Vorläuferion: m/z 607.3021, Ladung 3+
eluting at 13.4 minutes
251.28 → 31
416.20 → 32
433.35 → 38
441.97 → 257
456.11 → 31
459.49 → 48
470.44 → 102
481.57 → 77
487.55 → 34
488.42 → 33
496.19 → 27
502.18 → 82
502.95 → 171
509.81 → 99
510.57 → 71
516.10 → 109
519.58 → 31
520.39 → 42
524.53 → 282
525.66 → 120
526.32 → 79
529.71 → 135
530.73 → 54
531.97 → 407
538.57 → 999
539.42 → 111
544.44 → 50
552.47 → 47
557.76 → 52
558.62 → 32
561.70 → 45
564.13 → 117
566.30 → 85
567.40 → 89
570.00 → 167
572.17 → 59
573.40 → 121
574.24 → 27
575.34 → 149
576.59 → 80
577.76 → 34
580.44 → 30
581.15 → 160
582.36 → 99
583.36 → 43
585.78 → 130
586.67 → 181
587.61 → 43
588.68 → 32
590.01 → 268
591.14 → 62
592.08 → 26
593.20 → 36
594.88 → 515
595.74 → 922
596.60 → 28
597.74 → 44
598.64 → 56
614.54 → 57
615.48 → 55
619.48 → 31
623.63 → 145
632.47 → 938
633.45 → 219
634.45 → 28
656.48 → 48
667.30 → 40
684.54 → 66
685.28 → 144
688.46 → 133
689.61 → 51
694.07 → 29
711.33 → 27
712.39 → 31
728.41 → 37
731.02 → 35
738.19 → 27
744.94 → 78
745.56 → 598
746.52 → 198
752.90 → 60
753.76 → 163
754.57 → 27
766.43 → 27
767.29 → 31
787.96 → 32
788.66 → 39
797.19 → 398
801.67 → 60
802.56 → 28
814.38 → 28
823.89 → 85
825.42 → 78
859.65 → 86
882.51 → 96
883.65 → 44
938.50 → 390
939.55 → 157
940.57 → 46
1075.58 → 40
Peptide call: LNSH(+57.02)MNALHLGSQANR [35%]; or LNSHM(+57.02)NALHLGSQANR [30%]
Interpreted peaks, assuming the first: 441.97: y8++ | 502.95: y13+++ | 531.97: y14+++ | 538.57: b9++ | 570.00: y15+++ | 575.34: y5 | 594.88: b10++ | 623.63: b11++ | 632.47: y6 | 633.45: y6 isotope | 745.56: y7 | 746.52: y7 isotope | 753.76: y13++ | 797.19: y14++ | 823.89: b15++ | 825.42: b7 | 882.51: y8 | 883.65: y8 isotope | 938.50: b8 | 939.55: b8 isotope | 1075.58: b9

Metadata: Sample species: Homo sapiens. Conditions of this sample: strain: HEK293T; material: Flag-immunopurified G6PD from cells; genotype: G6PD site-specific acetyl-lysine K408; extract: in-gel trypsin digest of G6PD band. Digestion was done with trypsin. Acquisition details: instrument LTQ Orbitrap, fragmentation CID. Low-resolution MS/MS; allow 0.5 m/z on fragment masses.